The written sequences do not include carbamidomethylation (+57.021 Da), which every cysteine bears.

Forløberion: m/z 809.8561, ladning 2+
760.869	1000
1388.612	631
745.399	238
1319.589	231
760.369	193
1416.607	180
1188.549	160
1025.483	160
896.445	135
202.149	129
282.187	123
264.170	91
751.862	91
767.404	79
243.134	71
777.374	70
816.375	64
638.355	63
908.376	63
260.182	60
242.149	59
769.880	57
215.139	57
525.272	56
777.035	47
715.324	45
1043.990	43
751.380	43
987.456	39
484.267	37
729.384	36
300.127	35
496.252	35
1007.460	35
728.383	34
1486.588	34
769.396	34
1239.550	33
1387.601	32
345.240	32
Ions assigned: b2-H3PO4 at 202.149; internal EI-CO at 215.139; internal EI at 243.134; y2 at 282.187; b2 at 300.127; b4-H3PO4 at 496.252; y4 at 525.272; y5 at 638.355; precursor-H3PO4++ at 760.869; y6 at 767.404; y7 at 896.445; y8 at 1025.483; y9 at 1188.549; b10-H3PO4 at 1239.550; y10 at 1319.589; y11-H3PO4 at 1388.612; y11 at 1486.588
Rank 1: K(+4)S(ph)MYEEEINETR(+6)
Confidence: 99%
Lower-ranked matches: n/a
PTMs: a SILAC label on K1, phosphorylation on S2 and a heavy SILAC label on R12; Chemical formula: C57[13C]6H98[2H]4N17O28PS; Precursor error: -0.9 ppm; Matched intensity: 65%; Cleavages seen: 9 of 11; Stretches of unproven order: N9-E10, T11-R12

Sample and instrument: Species: Homo sapiens. The sample: strain: Jurkat (CD22BBz CAR clone) co-incubated with NALM6; material: cells; time: 15 min co-incubation; extract: phosphopeptides (TiO2 and Fe-NTA enrichment); fraction: high pH fraction 5. The proteins underwent trypsin digestion. Mass spectrometer: Q Exactive HF-X. Fragmentation method: HCD.